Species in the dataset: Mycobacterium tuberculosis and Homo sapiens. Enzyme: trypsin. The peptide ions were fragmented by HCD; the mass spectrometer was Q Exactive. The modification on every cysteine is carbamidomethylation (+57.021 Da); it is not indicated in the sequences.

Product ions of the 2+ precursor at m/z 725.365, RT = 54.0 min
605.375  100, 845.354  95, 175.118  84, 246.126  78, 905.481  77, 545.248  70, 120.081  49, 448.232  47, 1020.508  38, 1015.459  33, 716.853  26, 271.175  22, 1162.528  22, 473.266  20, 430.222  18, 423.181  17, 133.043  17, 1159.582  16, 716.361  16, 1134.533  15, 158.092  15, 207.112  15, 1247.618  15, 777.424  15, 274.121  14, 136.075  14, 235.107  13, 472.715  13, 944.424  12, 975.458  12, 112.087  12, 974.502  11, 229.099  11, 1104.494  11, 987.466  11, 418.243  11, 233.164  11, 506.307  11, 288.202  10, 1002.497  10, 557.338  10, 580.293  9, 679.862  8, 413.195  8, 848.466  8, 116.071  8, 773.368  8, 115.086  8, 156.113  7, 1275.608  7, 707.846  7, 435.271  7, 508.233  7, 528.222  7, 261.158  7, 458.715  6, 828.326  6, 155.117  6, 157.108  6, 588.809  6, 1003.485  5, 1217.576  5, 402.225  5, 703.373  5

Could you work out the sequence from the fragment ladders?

Precursor at m/z 725.365 and 2+, hence neutral mass 1448.715 Da.

Starting from water plus a proton (19.018), the y series reads from the C-terminus:
y1 175.118: +156.100 = R
y2 288.202: +113.084 = L/I
y3 435.271: +147.069 = F
y4 506.307: +71.036 = A
y5 605.375: +99.068 = V
y7 777.424: +172.049 = possibly D + G
y8 848.466: +71.042 = A
y9 905.481: +57.015 = G
y10 1020.508: +115.027 = D
How far from the last y ion to MH+? 429.21 = a gap of unknown composition

The b-ion series, read from the N-terminus, with a start of 1.007 (one proton):
b2 274.121: +273.114 = possibly C(+57.02) + L/I, or S + W
b3 430.222: +156.101 = R
b4 545.248: +115.026 = D
b 845.354: +300.106 = possibly H + Y, or N + W
b 944.424: +99.070 = V
b 1015.459: +71.035 = A
b 1162.528: +147.069 = F
b 1275.608: +113.080 = L/I
From the last b ion to the whole peptide (MH+, less water): 156.10 = R

That gives <gap 273.114>RDGA<gap 172.049>VAFLR; these steps do not settle the rest. L = Leu or Ile.

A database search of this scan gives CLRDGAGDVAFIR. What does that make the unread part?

273.114 Da is C(+57.02)L, whose residues add up to 273.115.
172.049 Da is GD, whose residues add up to 172.048.
Whole peptide: calculated 1448.719 Da, measured 1448.715.

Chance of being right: 99%
What each peak is: y1 175.12; y2 288.20; y3 435.27; y4 506.31; y5 605.38; y7 777.42; y8 848.47; y9 905.48; y10 1020.51; y11²⁺ 588.81; b2 274.12; b3 430.22; b4 545.25; b8 845.35; b8²⁺ 423.18; b9 944.42; b9²⁺ 472.72; b10 1015.46; b10²⁺ 508.23; b11 1162.53; b12 1275.61; y1-H2O 157.11; y1-NH3 158.09; y2-NH3 271.18; y3-NH3 418.24; y6-NH3 703.37; y10-H2O 1002.50; y10-NH3 1003.49; y11-NH3 1159.58; y11-NH3²⁺ 580.29; b3-NH3 413.20; b4-NH3 528.22; b8-NH3 828.33; a1 133.04; a2 246.13; a3 402.23; a10 987.47; a11 1134.53; a12 1247.62; precursor-H2O²⁺ 716.36; precursor-NH3²⁺ 716.85; internal FI-CO 233.16; internal FI 261.16; immonium R-NH3 112.09; immonium F 120.08
Apparently also in the isolation window: AYLEEECPATLR, 2+, precursor 726.34. Ions: b2 235.11; y5 557.34; y8 975.46; y9 1104.49; y10 1217.58